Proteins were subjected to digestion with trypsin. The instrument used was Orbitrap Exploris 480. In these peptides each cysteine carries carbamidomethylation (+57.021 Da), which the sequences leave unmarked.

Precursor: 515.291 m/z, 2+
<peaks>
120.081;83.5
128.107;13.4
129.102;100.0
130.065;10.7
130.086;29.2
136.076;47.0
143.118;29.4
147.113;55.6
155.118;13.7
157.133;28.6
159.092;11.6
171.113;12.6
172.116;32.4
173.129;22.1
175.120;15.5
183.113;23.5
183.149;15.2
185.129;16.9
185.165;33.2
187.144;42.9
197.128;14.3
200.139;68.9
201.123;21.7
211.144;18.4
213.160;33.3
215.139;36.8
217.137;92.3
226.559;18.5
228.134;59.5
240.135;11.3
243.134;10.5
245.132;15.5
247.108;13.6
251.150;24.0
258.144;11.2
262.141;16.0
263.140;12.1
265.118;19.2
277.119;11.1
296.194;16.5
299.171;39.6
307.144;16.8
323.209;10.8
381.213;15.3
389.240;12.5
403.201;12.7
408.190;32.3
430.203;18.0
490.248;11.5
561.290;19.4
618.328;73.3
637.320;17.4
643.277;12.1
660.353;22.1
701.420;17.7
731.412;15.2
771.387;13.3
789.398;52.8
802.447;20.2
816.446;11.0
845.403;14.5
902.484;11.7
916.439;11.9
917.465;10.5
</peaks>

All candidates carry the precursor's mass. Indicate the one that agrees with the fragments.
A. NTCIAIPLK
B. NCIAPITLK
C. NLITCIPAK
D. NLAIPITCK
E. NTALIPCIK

D fits best. Matched ions (b and y): 1 for A, 1 for B, 3 for C, 8 for D and 1 for E.

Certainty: very strong, 99%
Marked peaks:
129.10,y1-H2O
618.33,y5
200.14,a2
228.13,b2
147.11,y1
299.17,b3
408.19,y3
130.09,y1-NH3
802.45,y7
307.14,y2
731.41,y6